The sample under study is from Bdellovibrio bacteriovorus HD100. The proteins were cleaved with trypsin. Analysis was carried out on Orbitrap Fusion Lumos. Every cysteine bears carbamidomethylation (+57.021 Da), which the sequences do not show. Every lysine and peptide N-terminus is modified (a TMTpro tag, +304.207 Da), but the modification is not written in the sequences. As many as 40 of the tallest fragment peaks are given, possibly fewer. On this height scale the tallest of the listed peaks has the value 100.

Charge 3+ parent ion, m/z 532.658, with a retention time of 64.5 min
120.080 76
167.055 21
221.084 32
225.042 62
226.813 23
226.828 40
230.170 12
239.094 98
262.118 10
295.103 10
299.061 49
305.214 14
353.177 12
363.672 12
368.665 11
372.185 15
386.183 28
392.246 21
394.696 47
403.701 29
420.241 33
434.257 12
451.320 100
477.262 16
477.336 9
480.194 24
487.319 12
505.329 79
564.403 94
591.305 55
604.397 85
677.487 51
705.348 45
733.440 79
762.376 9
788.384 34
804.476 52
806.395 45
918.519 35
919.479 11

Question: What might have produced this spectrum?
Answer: {"DGNNTLLLK": "very high, 99%"}

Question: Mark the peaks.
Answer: 305.214 -> tag ion, 392.246 -> a1, 420.241 -> b1, 451.320 -> y1, 477.262 -> b2, 564.403 -> y2, 591.305 -> b3, 677.487 -> y3, 705.348 -> b4, 788.384 -> b5-H2O, 806.395 -> b5, 919.479 -> b6

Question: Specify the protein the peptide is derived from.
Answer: Flagellar motor protein MotB (motB, Q6MIX5), residues 101 to 109.

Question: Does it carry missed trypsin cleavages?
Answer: None.

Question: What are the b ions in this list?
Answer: b1, b2, b3, b4, b5 and b6.

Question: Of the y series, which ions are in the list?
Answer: y1, y2 and y3.